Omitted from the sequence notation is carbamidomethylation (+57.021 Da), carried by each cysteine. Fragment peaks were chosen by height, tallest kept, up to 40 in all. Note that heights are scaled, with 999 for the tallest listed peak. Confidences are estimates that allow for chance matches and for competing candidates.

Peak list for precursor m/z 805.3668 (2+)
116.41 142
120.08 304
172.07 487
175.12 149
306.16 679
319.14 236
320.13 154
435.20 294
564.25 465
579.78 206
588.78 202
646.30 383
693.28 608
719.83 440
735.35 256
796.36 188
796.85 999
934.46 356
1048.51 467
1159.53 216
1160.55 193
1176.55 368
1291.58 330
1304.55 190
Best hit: GNFDQNKLEEEMR (confidence 0.99)
Mods: none; Molecular formula: C66H104N20O25S; Bonds covered: 10 of 12; Protein match: Probable ATP-dependent RNA helicase DDX46 (DDX46, Q7L014); Position in protein: 149-161; Measured neutral mass: 1608.719 Da; Order not fixed by the main ion series: G1-N2, K7-L8
Peak identities:
116.41 142 n/a
120.08 304 immonium F
172.07 487 b2
175.12 149 y1
306.16 679 y2
319.14 236 b3
320.13 154 n/a
435.20 294 y3
564.25 465 y4
579.78 206 y9-H2O(2+)
588.78 202 y9(2+)
646.30 383 y10(2+)
693.28 608 y5
719.83 440 y11(2+)
735.35 256 n/a
796.36 188 precursor-H2O(2+)
796.85 999 precursor-NH3(2+)
934.46 356 y7
1048.51 467 y8
1159.53 216 y9-NH3
1160.55 193 n/a
1176.55 368 y9
1291.58 330 y10
1304.55 190 b11

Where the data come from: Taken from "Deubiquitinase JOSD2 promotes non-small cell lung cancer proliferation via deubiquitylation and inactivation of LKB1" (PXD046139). Sample from Homo sapiens. Enzyme: trypsin. For these measurements the instrument was Q Exactive Plus and fragmentation was done by HCD.